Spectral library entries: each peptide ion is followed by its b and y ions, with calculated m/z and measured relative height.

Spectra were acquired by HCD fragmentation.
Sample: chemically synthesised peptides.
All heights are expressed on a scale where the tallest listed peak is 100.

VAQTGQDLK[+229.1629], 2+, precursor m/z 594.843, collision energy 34
[171.113,25] = b2
[299.171,36] = b3
[376.276,86] = y1
[400.219,16] = b4
[445.761,10] = y6^2
[457.241,8] = b5
[489.360,74] = y2
[509.790,22] = y7^2
[545.309,7] = y8^2
[585.299,8] = b6
[604.387,80] = y3
[732.445,34] = y4
[789.467,100] = y5
[890.514,97] = y6
[1018.573,5] = y7

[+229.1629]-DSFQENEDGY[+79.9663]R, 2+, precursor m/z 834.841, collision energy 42
[175.119,40] = y1
[345.197,44] = b1
[418.149,3] = y2
[432.229,29] = b2
[475.170,100] = y3
[579.298,24] = b3
[590.197,12] = y4
[707.356,20] = b4
[719.240,3] = y5
[833.283,6] = y6
[836.399,12] = b5
[950.442,7] = b6
[962.325,2] = y7
[1079.484,4] = b7
[1194.511,7] = b8
[1251.533,2] = b9
[1324.484,6] = y10
[1494.562,3] = b10

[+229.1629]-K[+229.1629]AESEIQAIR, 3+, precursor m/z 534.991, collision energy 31
[175.119,59] = y1
[288.203,3] = y2
[294.218,15] = b1^2
[329.736,9] = b2^2
[359.240,3] = y3
[394.258,34] = b3^2
[437.774,7] = b4^2
[487.299,6] = y4
[502.295,48] = b5^2
[558.837,32] = b6^2
[600.383,16] = y5
[622.866,79] = b7^2
[658.385,100] = b8^2
[714.927,33] = b9^2
[729.425,6] = y6
[816.457,24] = y7
[945.500,6] = y8
[1003.582,2] = b5
[1016.537,14] = y9
[1315.762,2] = b8

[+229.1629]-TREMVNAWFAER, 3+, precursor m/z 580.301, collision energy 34
[175.119,100] = y1
[244.163,7] = b2^2
[304.162,4] = y2
[308.684,15] = b3^2
[374.205,6] = b4^2
[375.199,21] = y3
[423.739,10] = b5^2
[480.760,36] = b6^2
[516.279,54] = b7^2
[522.267,63] = y4
[609.319,70] = b8^2
[682.853,61] = b9^2
[708.346,46] = y5
[718.371,72] = b10^2
[779.383,16] = y6
[782.893,79] = b11^2
[893.426,27] = y7
[1031.551,10] = b7